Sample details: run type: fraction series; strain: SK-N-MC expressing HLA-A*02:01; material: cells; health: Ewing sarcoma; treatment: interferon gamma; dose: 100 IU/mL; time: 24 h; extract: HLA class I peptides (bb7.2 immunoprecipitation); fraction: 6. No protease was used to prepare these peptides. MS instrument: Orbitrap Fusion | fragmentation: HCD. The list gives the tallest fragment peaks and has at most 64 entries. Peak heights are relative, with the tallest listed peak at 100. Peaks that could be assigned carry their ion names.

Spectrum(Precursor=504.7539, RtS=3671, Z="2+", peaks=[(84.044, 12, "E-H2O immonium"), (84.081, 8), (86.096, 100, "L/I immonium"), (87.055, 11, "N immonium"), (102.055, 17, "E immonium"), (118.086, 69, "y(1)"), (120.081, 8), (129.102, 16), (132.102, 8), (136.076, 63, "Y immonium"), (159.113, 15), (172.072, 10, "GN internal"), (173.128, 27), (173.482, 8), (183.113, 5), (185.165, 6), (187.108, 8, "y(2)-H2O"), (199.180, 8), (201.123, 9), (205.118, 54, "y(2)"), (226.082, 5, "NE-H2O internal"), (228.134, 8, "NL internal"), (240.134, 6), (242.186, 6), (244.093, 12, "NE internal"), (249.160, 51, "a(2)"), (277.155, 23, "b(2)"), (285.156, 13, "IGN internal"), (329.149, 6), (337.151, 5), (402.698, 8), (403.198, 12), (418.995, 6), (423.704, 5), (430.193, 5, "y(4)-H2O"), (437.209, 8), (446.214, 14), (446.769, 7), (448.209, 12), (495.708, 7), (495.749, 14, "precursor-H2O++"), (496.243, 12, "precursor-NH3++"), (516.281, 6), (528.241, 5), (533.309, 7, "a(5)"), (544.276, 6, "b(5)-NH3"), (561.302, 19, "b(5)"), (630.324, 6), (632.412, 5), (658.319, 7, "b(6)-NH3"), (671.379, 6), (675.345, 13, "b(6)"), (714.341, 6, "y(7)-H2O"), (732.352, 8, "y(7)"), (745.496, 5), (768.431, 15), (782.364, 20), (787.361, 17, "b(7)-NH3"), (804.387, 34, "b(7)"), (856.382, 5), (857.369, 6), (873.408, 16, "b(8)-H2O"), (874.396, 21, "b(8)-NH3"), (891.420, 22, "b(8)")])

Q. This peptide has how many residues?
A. 9 residues long.

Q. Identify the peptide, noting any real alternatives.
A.
1. YIGNLNESV [confident, 99%]